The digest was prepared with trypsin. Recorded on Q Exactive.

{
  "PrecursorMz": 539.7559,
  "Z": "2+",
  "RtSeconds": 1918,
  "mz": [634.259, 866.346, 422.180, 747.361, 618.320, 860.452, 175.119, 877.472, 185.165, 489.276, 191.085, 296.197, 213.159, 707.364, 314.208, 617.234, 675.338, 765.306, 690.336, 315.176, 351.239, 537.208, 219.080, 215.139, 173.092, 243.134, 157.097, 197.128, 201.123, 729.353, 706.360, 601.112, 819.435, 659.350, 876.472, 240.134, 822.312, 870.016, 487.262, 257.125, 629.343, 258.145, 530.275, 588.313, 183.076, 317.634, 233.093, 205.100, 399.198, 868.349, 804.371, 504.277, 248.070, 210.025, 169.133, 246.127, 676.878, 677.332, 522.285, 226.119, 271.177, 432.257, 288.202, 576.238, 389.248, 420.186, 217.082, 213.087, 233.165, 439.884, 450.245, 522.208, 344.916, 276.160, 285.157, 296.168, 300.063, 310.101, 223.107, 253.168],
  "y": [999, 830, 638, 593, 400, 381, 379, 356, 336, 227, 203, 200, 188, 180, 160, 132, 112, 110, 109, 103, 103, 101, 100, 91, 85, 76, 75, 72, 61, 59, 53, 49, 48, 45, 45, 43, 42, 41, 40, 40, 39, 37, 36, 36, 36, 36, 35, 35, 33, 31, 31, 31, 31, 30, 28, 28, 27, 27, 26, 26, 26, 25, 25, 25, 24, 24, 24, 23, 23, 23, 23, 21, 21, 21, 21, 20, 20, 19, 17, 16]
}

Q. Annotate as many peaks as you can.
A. 175.119 [y1 +R], 422.180 [y3 +SC(cam)], 537.208 [y4 +D], 634.259 [y5 +P], 317.634 [y5^2+], 765.306 [y6 +M], 866.346 [y7 +T], 213.159 [b2 +VL], 314.208 [b3 +T], 617.234 [y5-NH3], 296.197 [b3-H2O], 185.165 [a2], 197.128 [LT-H2O internal], 205.100 [TM-CO internal], 213.087 [PD internal], 215.139 [LT internal], 233.093 [TM internal], 248.070 [SC(cam) internal]

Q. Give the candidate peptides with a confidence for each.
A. VLTMPDSC(cam)R, confident
Likely co-fragmented peptide: AQGLGQAFQR/2 at m/z 538.29, with 257.125 [b3], 450.245 [y3], 706.360 [y6], 876.472 [y8]